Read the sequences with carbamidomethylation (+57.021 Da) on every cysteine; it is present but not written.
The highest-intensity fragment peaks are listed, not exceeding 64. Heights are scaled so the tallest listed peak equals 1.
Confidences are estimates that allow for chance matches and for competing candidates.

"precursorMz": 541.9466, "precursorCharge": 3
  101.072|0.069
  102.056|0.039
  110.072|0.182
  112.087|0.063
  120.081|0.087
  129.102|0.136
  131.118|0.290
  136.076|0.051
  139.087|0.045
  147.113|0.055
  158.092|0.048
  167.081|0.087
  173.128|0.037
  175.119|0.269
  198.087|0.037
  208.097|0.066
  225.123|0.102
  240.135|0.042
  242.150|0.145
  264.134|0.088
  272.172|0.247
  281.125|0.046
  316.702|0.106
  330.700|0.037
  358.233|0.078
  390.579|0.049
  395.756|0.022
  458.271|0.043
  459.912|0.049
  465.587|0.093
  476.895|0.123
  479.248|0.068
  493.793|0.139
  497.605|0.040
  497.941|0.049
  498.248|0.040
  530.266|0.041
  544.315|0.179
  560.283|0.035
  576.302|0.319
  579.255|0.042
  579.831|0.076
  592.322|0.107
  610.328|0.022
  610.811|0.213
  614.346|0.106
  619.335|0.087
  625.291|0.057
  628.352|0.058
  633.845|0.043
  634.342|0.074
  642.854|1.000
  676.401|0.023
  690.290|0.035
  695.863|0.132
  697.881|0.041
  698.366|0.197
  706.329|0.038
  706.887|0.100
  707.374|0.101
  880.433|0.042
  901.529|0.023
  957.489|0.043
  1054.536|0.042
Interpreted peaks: 175.12 -> y1 +R | 358.23 -> y6^2 | 458.27 -> y8^2 +AE | 493.79 -> y9^2 +A | 544.32 -> y10^2 +T | 579.83 -> y11^2 +A | 242.15 -> b2 +LQ | 158.09 -> y1-NH3 | 614.35 -> y12-H3PO4^2 | 642.85 -> y13-H3PO4^2 | 706.89 -> y14-H3PO4^2 | 225.12 -> b2-NH3 | 101.07 -> Q immonium | 102.06 -> E immonium | 112.09 -> R-NH3 immonium
Best hit: LQGS(+79.97)ATAAEASLLRR
Confidence: very high, 99%
Mods: phosphorylation on S4; Precursor error: +2.4 ppm; Matched intensity: 38%; Bonds covered: 7 of 14; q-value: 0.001; From protein: Lck-interacting transmembrane adapter 1 (LIME1, Q9H400); Residues: 51-65; Protein's organism: Homo sapiens; Observed mass: 1622.818 Da

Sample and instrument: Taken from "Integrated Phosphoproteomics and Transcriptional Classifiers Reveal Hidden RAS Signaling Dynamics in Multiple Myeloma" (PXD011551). Sample species: Homo sapiens. Experimental condition: health: multiple myeloma; strain: MM.1S; extract: phosphopeptide enrichment (Fe3+-IMAC). Protein digestion was performed with trypsin. Spectra from Q Exactive Plus, fragmentation method HCD.